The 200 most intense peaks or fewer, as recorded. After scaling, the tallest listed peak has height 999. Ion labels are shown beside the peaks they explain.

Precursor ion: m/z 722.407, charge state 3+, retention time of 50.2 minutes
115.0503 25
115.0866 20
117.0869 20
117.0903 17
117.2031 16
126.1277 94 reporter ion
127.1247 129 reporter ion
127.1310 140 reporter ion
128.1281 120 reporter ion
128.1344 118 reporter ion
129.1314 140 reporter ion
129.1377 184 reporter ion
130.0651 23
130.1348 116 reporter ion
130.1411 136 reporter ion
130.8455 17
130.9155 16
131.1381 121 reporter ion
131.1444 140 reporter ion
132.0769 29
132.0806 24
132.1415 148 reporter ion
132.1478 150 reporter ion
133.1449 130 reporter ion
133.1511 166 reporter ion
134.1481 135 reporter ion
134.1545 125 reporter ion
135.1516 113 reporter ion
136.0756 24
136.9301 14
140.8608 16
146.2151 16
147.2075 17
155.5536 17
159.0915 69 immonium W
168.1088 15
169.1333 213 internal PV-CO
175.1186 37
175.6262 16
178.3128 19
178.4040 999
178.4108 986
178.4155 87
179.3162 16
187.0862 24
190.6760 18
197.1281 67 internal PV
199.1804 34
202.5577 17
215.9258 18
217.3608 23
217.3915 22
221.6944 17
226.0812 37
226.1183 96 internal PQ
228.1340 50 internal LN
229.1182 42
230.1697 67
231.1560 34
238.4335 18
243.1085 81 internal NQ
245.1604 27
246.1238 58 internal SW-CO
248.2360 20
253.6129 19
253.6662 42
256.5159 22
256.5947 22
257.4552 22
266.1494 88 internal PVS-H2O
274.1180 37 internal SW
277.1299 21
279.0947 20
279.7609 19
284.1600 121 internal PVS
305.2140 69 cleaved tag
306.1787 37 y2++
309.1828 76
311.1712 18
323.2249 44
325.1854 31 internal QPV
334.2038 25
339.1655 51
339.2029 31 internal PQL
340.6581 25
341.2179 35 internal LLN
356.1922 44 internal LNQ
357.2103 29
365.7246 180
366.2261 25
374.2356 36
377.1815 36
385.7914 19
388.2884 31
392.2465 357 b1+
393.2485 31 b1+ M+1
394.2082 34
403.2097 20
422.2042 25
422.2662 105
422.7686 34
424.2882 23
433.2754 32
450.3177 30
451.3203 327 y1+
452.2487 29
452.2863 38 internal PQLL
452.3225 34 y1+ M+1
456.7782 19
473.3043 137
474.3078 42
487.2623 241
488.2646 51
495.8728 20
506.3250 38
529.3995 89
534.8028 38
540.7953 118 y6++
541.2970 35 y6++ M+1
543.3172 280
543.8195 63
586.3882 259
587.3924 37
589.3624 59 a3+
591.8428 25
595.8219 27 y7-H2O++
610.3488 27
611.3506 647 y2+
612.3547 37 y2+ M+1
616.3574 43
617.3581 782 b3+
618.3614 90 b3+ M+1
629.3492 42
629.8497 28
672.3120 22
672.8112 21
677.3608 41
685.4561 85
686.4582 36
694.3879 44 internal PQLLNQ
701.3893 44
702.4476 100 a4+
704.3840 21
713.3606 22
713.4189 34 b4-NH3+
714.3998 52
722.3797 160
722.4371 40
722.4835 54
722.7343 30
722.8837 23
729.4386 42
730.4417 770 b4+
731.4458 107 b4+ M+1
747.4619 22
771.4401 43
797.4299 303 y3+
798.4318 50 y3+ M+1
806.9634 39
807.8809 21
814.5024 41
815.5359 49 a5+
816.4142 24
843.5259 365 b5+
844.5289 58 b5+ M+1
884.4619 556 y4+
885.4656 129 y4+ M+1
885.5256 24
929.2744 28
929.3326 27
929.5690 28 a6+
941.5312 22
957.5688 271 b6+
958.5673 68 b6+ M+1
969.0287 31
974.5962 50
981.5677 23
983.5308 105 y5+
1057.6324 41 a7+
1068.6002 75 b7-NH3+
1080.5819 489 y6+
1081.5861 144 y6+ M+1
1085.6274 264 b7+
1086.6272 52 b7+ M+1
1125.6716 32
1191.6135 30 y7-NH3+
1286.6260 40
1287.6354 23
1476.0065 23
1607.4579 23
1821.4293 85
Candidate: [+304.2071]-SPQLLNQPVSWC[+57.0215]K[+304.2071]
Reliability: high, 99%
Competing matches: none found
Mods: a TMTpro tag on the N-terminus, carbamidomethylation on C12 and a TMTpro tag on K13 | Formula: C85[13C]14H159N21[15N]4O26S | Monoisotopic mass: 2164.1960 Da | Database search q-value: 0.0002 | Protein: DNA polymerase alpha catalytic subunit (POLA1, P09884) | Observed mass: 2164.199 Da

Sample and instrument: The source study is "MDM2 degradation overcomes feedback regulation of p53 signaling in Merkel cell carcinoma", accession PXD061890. The sample was sourced from Homo sapiens. Cleavage enzyme: trypsin. MS instrument: Orbitrap Fusion Lumos | fragmentation: HCD.